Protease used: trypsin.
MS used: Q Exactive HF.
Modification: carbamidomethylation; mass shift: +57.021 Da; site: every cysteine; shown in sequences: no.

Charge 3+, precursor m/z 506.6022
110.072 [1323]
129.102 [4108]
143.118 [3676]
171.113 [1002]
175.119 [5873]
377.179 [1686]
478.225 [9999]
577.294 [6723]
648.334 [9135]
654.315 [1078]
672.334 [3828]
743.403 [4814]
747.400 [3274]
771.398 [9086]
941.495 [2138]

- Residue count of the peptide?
  Number of residues: 14.

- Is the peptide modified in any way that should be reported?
  No, nothing to report.

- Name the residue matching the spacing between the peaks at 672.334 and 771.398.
  Here the gap is 99.064, a match for valine (V) with its residue mass of 99.068.

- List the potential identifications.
  VAREESVVAVTSDR, confident, 99%

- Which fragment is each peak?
  - a2, 143.118
- b2, 171.113
- y1, 175.119
- y3, 377.179
- y4, 478.225
- y5, 577.294
- y6, 648.334
- b6-H2O, 654.315
- b6, 672.334
- a7, 743.403
- y7, 747.400
- b7, 771.398
- b9, 941.495

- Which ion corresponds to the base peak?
  The peak at m/z 478.225 belongs to y4, i.e. the last 4 residues (TSDR), charge 1+.

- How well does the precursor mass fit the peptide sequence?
  Calc. m/z 506.6021, error +0.2 ppm.

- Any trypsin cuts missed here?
  Missed cleavage count: 1; located after R3.

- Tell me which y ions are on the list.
  y1, y3, y4, y5, y6 and y7.